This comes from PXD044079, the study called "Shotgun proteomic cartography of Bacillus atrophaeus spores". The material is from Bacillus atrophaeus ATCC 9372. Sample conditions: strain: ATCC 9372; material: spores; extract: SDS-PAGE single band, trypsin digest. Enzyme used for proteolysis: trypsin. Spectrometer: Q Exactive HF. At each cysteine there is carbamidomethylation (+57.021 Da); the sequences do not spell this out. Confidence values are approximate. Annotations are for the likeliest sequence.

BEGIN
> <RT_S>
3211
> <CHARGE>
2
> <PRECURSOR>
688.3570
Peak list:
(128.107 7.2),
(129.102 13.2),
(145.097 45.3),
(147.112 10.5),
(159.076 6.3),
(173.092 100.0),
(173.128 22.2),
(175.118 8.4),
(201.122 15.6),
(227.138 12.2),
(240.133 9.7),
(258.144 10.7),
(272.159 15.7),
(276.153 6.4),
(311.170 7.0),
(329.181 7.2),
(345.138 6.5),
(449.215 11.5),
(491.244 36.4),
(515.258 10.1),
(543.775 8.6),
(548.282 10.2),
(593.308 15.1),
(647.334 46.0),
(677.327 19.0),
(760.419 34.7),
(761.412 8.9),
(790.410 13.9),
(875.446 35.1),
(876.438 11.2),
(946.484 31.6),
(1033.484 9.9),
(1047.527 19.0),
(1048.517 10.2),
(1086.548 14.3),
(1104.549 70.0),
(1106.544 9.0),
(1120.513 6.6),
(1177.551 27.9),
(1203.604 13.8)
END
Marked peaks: 147.11 -> y1, 276.15 -> y2, 491.24 -> y4, 647.33 -> y6, 760.42 -> y7, 875.45 -> y8, 946.48 -> y9, 1047.53 -> y10, 1104.55 -> y11, 173.09 -> b2, 272.16 -> b3, 329.18 -> b4, 129.10 -> y1-H2O, 258.14 -> y2-H2O, 515.26 -> y10-H2O²⁺, 1086.55 -> y11-H2O, 543.78 -> y11-H2O²⁺, 593.31 -> y12-H2O²⁺, 311.17 -> b4-H2O, 145.10 -> a2, 159.08 -> GT internal, 345.14 -> SQE internal
Possible identities:
- TAVGTADLGVSQEK 99%
Error: +0.3 ppm
Share of listed intensity explained: 71%
Bonds covered: 10 of 13
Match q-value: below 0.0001
Organism: Bacillus atrophaeus
Further peaks fit a co-eluting peptide: VTGSDQIEVNGMK, 2+, precursor 689.34. Ions: 201.12 -> b2, 449.22 -> y4, 548.28 -> y5, 677.33 -> y6, 790.41 -> y7, 1177.55 -> y11